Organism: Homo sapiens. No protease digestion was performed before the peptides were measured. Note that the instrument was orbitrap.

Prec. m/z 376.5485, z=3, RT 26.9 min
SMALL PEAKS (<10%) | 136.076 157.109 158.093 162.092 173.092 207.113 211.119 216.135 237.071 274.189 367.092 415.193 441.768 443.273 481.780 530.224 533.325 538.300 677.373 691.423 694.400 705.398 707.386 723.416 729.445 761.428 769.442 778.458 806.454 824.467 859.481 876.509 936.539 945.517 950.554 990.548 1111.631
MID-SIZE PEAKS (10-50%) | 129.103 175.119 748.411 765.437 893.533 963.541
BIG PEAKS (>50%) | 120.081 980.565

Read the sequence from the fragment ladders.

The precursor sits at m/z 376.5485 with charge 3+, so the neutral mass is 1126.624 Da.

Take water plus a proton (19.018) as the start and read the y series from the C-terminus:
y1 175.119: +156.101 = R
y2 274.189: +99.070 = V
y4 538.300: +264.111 = perhaps T + Y (order unknown)
y5 694.400: +156.100 = R
y6 765.437: +71.037 = A
y7 893.533: +128.096 = K
y8 980.565: +87.032 = S
From the final y ion to the full peptide (MH+): 147.07 = F

What the steps support is FSKAR[264.111 Da]VR; they leave the rest open.

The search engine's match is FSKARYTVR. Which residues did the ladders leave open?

264.111: YT, 264.111 by calculation
Its calculated mass is 1126.625 Da, and the precursor gives 1126.624.

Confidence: very strong, 99%
Peak annotations:
| m/z | ion |
|---|---|
| 175.119 | y(1) |
| 274.189 | y(2) |
| 538.300 | y(4) |
| 694.400 | y(5) |
| 765.437 | y(6) |
| 893.533 | y(7) |
| 980.565 | y(8) |
| 157.109 | y(1)-H2O |
| 158.093 | y(1)-NH3 |
| 677.373 | y(5)-NH3 |
| 748.411 | y(6)-NH3 |
| 876.509 | y(7)-NH3 |
| 963.541 | y(8)-NH3 |
| 481.780 | y(8)-H2O^2 |
| 207.113 | a(2) |
| 216.135 | int(SK) |
| 443.273 | int(SKAR) |
| 120.081 | Imm-F |
| 136.076 | Imm-Y |